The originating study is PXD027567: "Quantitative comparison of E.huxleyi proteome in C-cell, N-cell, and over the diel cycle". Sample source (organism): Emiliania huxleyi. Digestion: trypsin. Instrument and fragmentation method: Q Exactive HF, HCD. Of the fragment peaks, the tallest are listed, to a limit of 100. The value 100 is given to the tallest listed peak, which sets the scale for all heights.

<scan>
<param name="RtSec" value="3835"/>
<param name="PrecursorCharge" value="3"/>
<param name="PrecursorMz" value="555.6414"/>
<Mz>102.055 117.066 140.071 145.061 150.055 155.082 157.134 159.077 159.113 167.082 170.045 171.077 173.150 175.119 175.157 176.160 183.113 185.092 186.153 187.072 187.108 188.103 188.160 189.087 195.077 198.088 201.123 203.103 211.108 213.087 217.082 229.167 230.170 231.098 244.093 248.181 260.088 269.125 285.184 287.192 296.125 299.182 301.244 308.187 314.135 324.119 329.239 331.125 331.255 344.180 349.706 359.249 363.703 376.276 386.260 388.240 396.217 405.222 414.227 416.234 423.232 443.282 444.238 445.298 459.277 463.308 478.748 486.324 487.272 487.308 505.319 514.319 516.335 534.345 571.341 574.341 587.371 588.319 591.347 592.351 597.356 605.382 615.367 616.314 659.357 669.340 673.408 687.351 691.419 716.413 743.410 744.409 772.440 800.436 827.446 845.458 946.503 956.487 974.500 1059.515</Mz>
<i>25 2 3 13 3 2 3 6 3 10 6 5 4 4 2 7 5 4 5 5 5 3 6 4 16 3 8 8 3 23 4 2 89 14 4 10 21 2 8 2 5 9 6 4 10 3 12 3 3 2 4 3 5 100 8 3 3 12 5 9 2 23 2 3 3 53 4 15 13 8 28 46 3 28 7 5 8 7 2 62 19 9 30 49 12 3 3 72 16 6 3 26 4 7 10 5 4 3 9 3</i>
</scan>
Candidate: [TMT6plex]-VGGATETEVSEK[TMT6plex]
Match confidence: high
Could also be: none close
Modifications: a TMT 6/10/11-plex tag on the N-terminus and a TMT 6/10/11-plex tag on K12; Calculated monoisotopic mass: 1663.9034 Da; Share of listed intensity explained: 48%; Protein match: Heat shock protein 60 (EMIHUDRAFT_459873, R1D6F2); Position in protein: 401-412; Organism: Emiliania huxleyi; Order not shown by the fragments: none
Ions assigned:
immonium E 102.055
tag ion 230.170
a1 301.244
b1 329.239
y1-NH3 359.249
y1 376.276
b2 386.260
b3 443.282
a4 486.324
y2-H2O 487.308
y2 505.319
b4 514.319
y3-H2O 574.341
a5 587.371
y3 592.351
b5-H2O 597.356
b5 615.367
y4-H2O 673.408
y4 691.419
a6 716.413
b6 744.409
b7-H2O 827.446
b7 845.458
a8 946.503
b8-H2O 956.487
b8 974.500